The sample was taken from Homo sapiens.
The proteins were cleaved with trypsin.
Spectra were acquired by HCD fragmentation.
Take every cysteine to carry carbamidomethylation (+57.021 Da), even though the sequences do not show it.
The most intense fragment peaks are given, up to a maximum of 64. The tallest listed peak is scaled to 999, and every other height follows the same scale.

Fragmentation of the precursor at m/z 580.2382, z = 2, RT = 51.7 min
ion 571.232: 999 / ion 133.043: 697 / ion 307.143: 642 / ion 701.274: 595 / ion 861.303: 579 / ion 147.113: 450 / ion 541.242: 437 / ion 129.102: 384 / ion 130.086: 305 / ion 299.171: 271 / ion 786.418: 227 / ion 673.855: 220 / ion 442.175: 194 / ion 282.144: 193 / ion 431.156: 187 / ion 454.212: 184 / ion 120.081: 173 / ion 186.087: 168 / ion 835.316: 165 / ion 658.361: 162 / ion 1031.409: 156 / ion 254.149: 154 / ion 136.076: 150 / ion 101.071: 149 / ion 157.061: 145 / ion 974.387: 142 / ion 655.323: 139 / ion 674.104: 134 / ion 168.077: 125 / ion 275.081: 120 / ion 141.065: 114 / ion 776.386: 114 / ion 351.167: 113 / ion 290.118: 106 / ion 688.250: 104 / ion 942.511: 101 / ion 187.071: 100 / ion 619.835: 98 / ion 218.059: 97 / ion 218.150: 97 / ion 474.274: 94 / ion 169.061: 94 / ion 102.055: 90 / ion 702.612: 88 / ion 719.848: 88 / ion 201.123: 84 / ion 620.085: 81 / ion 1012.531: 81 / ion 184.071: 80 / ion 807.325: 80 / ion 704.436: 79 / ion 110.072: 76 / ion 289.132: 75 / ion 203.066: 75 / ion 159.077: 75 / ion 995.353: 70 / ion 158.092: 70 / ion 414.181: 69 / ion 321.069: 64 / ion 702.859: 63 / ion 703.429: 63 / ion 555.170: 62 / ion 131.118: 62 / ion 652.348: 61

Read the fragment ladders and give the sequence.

With a charge of 2+, the precursor at m/z 580.2382 amounts to 1158.462 Da as a neutral molecule.

y series, C-terminal residue first, counted from water plus a proton (19.018):
y1 147.113: +128.095 = K
y2 307.143: +160.030 = C(+57.02)
y3 454.212: +147.069 = F
y4 541.242: +87.030 = S
y5 701.274: +160.032 = C(+57.02)
y6 861.303: +160.029 = C(+57.02)
y7 974.387: +113.084 = L/I
y8 1031.409: +57.022 = G
Gap from the last y ion to MH+: 128.06 = Q

b ions: N-terminus first, starting mass one proton (1.007):
b2 186.087: +185.080 = a mass that would fit A + N, or G + Q
b3 299.171: +113.084 = L/I

For the matched peptide, QGLCCSFCK, the calculated mass is 1158.462 Da. The steps do not tell L from I, so the letters chosen there are not shown by the ladders.

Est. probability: 0.99
Identified fragments: a1 = 101.071, immonium F = 120.081, y1-H2O = 129.102, y1-NH3 = 130.086, immonium C(cam) = 133.043, y1 = 147.113, a2 = 158.092, b2-H2O = 168.077, b2-NH3 = 169.061, b2 = 186.087, b3-NH3 = 282.144, y2-H2O = 289.132, y2-NH3 = 290.118, b3 = 299.171, y2 = 307.143, int(CC) = 321.069, y6^2 = 431.156, b4-NH3 = 442.175, y3 = 454.212, y4 = 541.242, int(CCSF) = 555.170, parent-H2O^2 = 571.232, b6-H2O = 688.250, y5 = 701.274, b7-H2O = 835.316, y6 = 861.303, y7 = 974.387, b8-H2O = 995.353, y8 = 1031.409
Looks chimeric with: GCGVGAPSPMVK, 2+, precursor 580.28. Ions: b2 = 218.059, b3 = 275.081, y4 = 474.274, y6 = 658.361, y8 = 786.418, y10 = 942.511